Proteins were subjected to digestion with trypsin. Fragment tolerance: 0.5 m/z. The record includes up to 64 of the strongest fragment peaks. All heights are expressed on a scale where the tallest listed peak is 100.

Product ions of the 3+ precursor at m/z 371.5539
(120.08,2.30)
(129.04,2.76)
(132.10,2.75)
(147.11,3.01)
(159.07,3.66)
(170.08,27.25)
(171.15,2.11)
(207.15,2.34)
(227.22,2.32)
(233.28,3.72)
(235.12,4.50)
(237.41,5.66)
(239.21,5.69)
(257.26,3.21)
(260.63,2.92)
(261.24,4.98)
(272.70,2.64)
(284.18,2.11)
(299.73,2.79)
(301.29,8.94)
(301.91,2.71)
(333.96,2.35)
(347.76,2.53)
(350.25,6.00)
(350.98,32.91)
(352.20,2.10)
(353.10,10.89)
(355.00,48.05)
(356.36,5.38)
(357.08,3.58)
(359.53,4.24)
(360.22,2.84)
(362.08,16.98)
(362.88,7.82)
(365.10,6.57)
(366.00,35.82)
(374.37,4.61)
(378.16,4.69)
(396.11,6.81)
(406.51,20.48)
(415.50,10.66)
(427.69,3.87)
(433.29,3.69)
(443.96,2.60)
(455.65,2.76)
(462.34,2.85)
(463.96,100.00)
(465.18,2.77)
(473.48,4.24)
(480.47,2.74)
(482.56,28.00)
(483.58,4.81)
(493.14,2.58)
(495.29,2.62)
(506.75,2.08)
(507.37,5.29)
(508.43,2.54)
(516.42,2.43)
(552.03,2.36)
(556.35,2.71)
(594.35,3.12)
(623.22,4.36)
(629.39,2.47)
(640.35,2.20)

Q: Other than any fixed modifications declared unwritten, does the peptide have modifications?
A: No, there is none to report.

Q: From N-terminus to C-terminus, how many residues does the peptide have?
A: Length: 10 residues.

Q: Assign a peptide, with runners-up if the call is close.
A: WPEVGAVVKK (99%)

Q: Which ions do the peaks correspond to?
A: y1 147.11; b2 284.18; y6(2+) 301.29; y7(2+) 350.98; y3 374.37; y8-H2O(2+) 406.51; y8(2+) 415.50; y9(2+) 463.96; b6 640.35

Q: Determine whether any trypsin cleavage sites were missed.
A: Yes, 1; the enzyme did not cut after K9.